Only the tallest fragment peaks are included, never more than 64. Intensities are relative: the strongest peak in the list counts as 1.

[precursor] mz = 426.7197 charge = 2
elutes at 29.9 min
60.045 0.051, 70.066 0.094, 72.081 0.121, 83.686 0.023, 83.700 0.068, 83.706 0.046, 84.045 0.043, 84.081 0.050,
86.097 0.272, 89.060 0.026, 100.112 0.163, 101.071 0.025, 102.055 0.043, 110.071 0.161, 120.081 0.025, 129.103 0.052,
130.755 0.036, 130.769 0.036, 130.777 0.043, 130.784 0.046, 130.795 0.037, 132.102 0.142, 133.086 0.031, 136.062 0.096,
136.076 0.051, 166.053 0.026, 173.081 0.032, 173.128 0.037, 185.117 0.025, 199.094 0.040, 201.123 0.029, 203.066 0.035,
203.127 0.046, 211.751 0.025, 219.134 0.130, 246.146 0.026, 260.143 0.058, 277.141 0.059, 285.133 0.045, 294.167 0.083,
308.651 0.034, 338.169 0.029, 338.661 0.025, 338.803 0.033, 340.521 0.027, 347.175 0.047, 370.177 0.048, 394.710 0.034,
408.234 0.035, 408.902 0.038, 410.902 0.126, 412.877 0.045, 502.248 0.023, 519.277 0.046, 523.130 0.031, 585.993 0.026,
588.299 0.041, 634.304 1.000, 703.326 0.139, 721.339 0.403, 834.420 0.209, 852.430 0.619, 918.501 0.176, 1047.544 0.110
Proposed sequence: HRGPADSL, probability 99%
Modified residues: none; Precursor error: -0.1 ppm; Explained intensity: 58%; Organism: Homo sapiens; Neutral mass: 851.425 Da
What each peak is: 60.045 = immonium S; 70.066 = immonium P; 86.097 = immonium L/I; 110.071 = immonium H; 132.102 = y(1); 201.123 = y(2)-H2O; 203.066 = DS internal; 219.134 = y(2); 260.143 = b(5)^2; 277.141 = b(2)-NH3; 294.167 = b(2); 308.651 = b(6)-H2O^2; 502.248 = y(5); 519.277 = b(5); 634.304 = b(6); 703.326 = b(7)-H2O; 721.339 = b(7); 852.430 = parent

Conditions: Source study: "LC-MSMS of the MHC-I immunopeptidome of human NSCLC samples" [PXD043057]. The analysed material came from Homo sapiens. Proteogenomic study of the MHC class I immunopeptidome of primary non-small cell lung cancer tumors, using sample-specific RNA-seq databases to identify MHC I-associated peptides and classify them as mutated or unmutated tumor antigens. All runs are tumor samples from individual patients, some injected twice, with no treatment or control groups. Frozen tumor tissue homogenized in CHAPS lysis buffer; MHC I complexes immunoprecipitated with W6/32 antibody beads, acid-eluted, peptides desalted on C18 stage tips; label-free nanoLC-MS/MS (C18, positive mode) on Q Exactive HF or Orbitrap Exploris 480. The sample: material: lung tumor tissue; clinical group: non-small cell lung carcinoma; extract: MHC class I immunoprecipitation (W6/32), eluted peptides. Protease treatment was omitted before the peptides were measured.